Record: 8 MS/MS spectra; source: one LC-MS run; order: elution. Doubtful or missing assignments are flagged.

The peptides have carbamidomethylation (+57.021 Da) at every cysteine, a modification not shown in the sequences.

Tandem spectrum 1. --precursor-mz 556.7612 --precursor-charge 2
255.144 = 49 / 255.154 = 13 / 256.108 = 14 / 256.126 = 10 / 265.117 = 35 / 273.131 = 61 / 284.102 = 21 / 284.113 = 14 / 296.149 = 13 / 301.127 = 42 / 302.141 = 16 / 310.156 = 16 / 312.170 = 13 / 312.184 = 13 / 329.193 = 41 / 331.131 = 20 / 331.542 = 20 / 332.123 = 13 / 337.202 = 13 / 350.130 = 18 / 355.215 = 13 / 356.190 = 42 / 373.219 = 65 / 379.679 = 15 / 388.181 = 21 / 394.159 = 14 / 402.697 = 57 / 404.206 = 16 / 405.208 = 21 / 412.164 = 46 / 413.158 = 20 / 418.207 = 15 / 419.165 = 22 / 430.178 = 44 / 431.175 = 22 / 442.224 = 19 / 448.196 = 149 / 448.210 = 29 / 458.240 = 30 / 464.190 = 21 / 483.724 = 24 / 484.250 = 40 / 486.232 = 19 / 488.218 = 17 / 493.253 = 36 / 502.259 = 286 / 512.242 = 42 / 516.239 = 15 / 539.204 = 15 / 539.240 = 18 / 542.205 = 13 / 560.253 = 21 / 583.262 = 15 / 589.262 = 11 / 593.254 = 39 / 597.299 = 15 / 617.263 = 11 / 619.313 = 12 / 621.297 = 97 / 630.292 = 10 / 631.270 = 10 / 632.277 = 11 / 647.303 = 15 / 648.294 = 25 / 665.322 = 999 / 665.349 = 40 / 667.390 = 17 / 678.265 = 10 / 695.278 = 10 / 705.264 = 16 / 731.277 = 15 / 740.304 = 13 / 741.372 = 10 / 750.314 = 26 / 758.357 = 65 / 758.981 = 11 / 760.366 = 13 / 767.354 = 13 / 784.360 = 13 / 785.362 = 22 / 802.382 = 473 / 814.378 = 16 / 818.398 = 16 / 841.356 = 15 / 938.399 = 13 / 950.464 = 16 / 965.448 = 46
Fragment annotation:
m/z 373.219: y3 +TPR
m/z 502.259: y4 +E
m/z 665.322: y5 +Y
m/z 802.382: y6 +H
m/z 965.448: y7 +Y
m/z 448.196: b3 +FYH
m/z 740.304: b5 +YE
m/z 841.356: b6 +T
m/z 938.399: b7 +P
m/z 255.144: y2-NH3
m/z 356.190: y3-NH3
m/z 484.250: y4-H2O
m/z 647.303: y5-H2O
m/z 648.294: y5-NH3
m/z 784.360: y6-H2O
m/z 785.362: y6-NH3
m/z 593.254: b4-H2O
m/z 301.127: internal YH
m/z 394.159: internal YET
m/z 464.190: internal YHY
Assignment: FYHYETPR
Confidence: very strong, 99%
Order taken from the database: none

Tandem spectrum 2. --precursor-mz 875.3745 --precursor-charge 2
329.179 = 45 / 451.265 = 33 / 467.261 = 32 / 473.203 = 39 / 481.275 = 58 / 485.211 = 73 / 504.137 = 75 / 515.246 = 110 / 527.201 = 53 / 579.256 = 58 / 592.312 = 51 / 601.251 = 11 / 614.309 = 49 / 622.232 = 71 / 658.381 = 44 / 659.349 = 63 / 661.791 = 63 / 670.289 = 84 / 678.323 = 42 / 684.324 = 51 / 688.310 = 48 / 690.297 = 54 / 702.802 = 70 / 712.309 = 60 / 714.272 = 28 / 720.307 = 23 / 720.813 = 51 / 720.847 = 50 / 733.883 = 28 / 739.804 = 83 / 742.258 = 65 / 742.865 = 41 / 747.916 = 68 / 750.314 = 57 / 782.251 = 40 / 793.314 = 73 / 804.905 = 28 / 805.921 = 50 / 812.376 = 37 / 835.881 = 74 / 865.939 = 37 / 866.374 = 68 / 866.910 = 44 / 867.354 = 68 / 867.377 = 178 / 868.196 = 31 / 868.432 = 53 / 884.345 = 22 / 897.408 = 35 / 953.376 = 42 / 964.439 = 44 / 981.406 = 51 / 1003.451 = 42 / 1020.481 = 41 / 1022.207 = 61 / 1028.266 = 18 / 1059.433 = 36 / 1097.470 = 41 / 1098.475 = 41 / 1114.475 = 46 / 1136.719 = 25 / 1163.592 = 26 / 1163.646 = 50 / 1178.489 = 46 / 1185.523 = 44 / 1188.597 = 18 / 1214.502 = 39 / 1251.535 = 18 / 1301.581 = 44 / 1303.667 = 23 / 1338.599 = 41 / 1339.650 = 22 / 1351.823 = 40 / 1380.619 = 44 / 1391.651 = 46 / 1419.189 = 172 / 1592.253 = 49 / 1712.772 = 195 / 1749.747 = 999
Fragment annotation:
m/z 684.324: y6
m/z 812.376: y7 +Q
m/z 1114.475: y10 +NGM
m/z 1251.535: y11 +H
m/z 720.307: y13^2 +TS
m/z 750.314: b6
m/z 793.314: b14-H2O^2
m/z 866.374: precursor-H2O^2
m/z 1749.747: precursor
Assignment: FYTSHNGMQFSTSDK
Confidence: strong, 90%
Order taken from the database: F1-Y2, T3-S4, G7-M8, F10-K15

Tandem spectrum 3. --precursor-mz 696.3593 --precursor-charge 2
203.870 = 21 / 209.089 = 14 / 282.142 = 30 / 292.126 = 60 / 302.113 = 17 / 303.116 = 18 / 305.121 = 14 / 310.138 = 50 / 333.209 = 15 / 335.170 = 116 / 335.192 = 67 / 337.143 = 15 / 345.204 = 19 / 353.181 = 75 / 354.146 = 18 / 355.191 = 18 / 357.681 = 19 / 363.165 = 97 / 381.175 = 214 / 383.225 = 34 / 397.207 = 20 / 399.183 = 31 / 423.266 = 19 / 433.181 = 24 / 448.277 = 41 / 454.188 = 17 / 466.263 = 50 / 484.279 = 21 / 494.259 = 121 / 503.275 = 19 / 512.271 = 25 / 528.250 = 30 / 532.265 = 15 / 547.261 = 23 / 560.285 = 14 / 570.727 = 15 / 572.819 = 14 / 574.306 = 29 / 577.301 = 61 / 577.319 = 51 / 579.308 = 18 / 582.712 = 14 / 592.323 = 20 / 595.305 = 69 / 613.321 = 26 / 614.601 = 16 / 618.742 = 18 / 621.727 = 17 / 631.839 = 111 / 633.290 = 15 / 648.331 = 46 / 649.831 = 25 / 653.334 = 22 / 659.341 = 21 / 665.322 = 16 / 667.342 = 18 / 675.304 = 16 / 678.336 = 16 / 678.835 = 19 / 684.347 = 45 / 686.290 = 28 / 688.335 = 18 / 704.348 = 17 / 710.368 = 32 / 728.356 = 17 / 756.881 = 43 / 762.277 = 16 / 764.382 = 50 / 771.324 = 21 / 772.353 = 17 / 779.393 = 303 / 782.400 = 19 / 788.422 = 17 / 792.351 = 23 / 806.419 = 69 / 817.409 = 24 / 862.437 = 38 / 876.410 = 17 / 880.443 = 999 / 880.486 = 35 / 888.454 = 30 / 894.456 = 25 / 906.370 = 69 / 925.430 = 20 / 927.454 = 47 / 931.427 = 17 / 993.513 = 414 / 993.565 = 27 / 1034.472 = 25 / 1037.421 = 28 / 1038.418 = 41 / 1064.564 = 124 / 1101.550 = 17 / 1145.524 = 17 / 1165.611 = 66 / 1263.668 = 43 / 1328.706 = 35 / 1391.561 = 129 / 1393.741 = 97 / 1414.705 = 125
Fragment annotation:
m/z 335.192: y3 +STK
m/z 448.277: y4 +L
m/z 577.319: y5 +E
m/z 779.393: y7 +AM
m/z 880.443: y8 +T
m/z 993.513: y9 +I
m/z 1064.564: y10 +A
m/z 1165.611: y11 +T
m/z 631.839: y12^2 +P
m/z 399.183: b4
m/z 512.271: b5 +I
m/z 613.321: b6 +T
m/z 684.347: b7 +A
m/z 560.285: y5-NH3
m/z 862.437: y8-H2O
m/z 574.306: y11-H2O^2
m/z 209.089: b2-H2O
m/z 310.138: b3-H2O
m/z 381.175: b4-H2O
m/z 494.259: b5-H2O
m/z 595.305: b6-H2O
m/z 484.279: a5
Assignment: EPTAITAMELSTK
Confidence: very strong, 99%
Order taken from the database: S11-K13

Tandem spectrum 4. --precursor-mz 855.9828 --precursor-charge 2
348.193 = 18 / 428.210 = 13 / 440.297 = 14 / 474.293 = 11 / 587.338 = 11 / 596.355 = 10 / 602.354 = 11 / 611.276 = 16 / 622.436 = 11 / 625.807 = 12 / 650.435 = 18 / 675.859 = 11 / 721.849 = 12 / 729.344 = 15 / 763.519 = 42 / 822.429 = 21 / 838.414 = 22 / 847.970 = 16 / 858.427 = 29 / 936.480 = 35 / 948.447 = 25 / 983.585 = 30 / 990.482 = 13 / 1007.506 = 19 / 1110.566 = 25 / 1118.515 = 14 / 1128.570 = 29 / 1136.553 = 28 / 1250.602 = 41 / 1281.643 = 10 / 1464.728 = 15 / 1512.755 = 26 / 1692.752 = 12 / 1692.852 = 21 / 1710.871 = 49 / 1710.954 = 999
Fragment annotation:
m/z 948.447: y8
m/z 440.297: b4
m/z 650.435: b6 +PI
m/z 763.519: b7 +L
m/z 675.859: b12^2
m/z 587.338: b11-NH3^2
m/z 622.436: a6
m/z 1710.954: precursor
Assignment: RLAVPILPNSECTLK
Confidence: strong, 90%
Order taken from the database: R1-V4, P5-I6, P8-C12, T13-K15
Probably co-isolated: FVTLNEANGYQEVVK [z=2] - b3 348.193, y4 474.293, y5 602.354, y8 936.480, y10 1136.553, y11 1250.602, y13 1464.728

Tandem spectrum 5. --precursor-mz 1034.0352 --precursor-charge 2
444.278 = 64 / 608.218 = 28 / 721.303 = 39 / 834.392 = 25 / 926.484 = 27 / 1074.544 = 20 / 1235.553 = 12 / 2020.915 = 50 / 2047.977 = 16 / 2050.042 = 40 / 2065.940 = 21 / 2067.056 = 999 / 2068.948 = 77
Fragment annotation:
m/z 926.484: y15^2
m/z 2067.056: precursor
Assignment: NTPNLTHLFLQENQLER
Confidence: weak, 60%
Close rivals: something unlisted [weak, 40%]

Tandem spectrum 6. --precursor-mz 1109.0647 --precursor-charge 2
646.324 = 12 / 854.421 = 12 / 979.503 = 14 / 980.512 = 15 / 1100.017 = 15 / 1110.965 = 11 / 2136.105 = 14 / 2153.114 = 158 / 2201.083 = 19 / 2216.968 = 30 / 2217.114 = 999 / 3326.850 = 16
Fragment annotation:
m/z 646.324: b7
m/z 979.503: b10 +PHV
m/z 854.421: b16^2
m/z 2217.114: precursor
m/z 980.512: b10 iso1
Assignment: M[Oxidation]VGGTLAPHVPWQAM[Oxidation]VYLSK
Confidence: weak, 60%
Close rivals: something unlisted [weak, 40%]

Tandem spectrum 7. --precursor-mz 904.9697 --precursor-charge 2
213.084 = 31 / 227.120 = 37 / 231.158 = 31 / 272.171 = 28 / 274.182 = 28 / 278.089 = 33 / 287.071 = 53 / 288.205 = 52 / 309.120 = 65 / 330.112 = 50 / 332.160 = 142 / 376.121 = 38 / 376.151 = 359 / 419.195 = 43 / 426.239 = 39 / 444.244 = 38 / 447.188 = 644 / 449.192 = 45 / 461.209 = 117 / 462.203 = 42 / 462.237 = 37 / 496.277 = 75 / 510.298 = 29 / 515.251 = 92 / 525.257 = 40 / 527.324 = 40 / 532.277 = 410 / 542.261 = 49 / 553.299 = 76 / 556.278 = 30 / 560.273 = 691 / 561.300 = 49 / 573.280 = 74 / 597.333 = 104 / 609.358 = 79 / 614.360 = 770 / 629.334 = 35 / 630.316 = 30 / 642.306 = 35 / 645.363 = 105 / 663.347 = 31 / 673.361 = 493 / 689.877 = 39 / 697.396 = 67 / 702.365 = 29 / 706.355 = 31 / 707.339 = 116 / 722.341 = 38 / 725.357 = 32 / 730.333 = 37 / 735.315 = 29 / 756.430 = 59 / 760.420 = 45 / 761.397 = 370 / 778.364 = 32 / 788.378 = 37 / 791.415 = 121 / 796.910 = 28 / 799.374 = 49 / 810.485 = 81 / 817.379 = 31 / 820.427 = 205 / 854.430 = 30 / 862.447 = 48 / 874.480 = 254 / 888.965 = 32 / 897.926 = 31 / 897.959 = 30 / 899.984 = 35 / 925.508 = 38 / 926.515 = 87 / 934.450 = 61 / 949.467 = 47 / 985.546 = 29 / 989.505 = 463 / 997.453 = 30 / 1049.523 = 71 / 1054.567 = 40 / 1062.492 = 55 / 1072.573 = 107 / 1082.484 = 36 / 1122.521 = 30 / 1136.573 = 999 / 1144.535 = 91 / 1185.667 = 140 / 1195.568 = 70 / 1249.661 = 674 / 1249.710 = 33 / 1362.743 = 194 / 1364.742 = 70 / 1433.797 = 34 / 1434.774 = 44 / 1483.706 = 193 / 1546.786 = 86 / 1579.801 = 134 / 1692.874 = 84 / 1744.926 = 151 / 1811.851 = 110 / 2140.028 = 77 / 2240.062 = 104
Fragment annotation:
m/z 288.205: y2 +IR
m/z 614.360: y5 +PTQ
m/z 761.397: y6 +M[Oxidation]
m/z 874.480: y7 +L
m/z 989.505: y8 +D
m/z 1136.573: y9 +F
m/z 1249.661: y10 +L
m/z 1362.743: y11 +I
m/z 1433.797: y12 +A
m/z 376.151: b3 +VEM[Oxidation]
m/z 447.188: b4 +A
m/z 560.273: b5 +I
m/z 673.361: b6 +L
m/z 820.427: b7 +F
m/z 1195.568: b10 +DLM[Oxidation]
m/z 597.333: y5-NH3
m/z 697.396: y6-CH4SO
m/z 810.485: y7-CH4SO
m/z 925.508: y8-CH4SO
m/z 1072.573: y9-CH4SO
m/z 1185.667: y10-CH4SO
m/z 496.277: b5-CH4SO
m/z 542.261: b5-H2O
m/z 609.358: b6-CH4SO
m/z 756.430: b7-CH4SO
m/z 419.195: a4
m/z 532.277: a5
m/z 645.363: a6
m/z 461.209: internal EM[Oxidation]AI
Assignment: VEM[Oxidation]AILFDLM[Oxidation]PTQIR
Confidence: very strong, 99%
Order taken from the database: V1-M3, P11-Q13, I14-R15

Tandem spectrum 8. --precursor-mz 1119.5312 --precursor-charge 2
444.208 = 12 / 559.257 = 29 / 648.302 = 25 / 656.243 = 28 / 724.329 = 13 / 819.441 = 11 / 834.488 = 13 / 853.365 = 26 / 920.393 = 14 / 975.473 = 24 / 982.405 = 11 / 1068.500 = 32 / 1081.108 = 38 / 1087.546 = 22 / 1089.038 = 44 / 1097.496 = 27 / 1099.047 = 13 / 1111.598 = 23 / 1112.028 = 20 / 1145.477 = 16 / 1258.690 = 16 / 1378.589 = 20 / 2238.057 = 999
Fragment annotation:
m/z 724.329: b6
m/z 853.365: b7 +E
m/z 982.405: b8 +E
m/z 1145.477: b9 +Y
m/z 2238.057: precursor
Assignment: YQDFLGEEYM[Oxidation]IAMQSLRK
Confidence: very weak, 30%
Close rivals: YQDFLGEEYMIAM[Oxidation]QSLRK [very weak, 30%]; something unlisted [weak, 40%]
These differ only in where the modification sits.

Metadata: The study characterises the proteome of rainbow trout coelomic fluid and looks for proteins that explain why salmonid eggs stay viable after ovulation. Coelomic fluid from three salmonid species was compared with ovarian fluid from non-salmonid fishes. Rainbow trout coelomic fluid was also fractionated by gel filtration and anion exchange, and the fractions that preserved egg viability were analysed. Digest: trypsin. The data come from timsTOF Pro.